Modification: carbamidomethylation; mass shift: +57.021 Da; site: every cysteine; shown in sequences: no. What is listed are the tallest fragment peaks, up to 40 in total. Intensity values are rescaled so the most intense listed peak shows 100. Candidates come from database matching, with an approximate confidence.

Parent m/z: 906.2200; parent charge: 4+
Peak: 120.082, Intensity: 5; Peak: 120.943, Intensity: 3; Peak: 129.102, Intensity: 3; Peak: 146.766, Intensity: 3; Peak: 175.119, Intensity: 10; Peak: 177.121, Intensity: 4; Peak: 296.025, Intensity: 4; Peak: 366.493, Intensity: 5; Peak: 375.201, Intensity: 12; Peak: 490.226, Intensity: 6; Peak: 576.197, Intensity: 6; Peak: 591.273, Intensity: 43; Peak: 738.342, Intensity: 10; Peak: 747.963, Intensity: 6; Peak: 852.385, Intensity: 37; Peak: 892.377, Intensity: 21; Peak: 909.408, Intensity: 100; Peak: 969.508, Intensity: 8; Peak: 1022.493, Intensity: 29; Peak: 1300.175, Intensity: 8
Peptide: ANLEAFTVDKDITLTNDKPATAIGVIGNFTDAER as its M+1 isotope - 55%
Fragment ions:
Peak: 120.082, Intensity: 5 <imm(F)>; Peak: 120.943, Intensity: 3 <unassigned>; Peak: 129.102, Intensity: 3 <unassigned>; Peak: 146.766, Intensity: 3 <unassigned>; Peak: 175.119, Intensity: 10 <y1>; Peak: 177.121, Intensity: 4 <unassigned>; Peak: 296.025, Intensity: 4 <unassigned>; Peak: 366.493, Intensity: 5 <unassigned>; Peak: 375.201, Intensity: 12 <y3>; Peak: 490.226, Intensity: 6 <y4>; Peak: 576.197, Intensity: 6 <unassigned>; Peak: 591.273, Intensity: 43 <y5>; Peak: 738.342, Intensity: 10 <y6>; Peak: 747.963, Intensity: 6 <unassigned>; Peak: 852.385, Intensity: 37 <y7>; Peak: 892.377, Intensity: 21 <y8-NH3>; Peak: 909.408, Intensity: 100 <y8>; Peak: 969.508, Intensity: 8 <unassigned>; Peak: 1022.493, Intensity: 29 <y9>; Peak: 1300.175, Intensity: 8 <b25++>

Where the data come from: The sample originates from Homo sapiens. Enzyme used for proteolysis: trypsin. Fragmentation was carried out by HCD.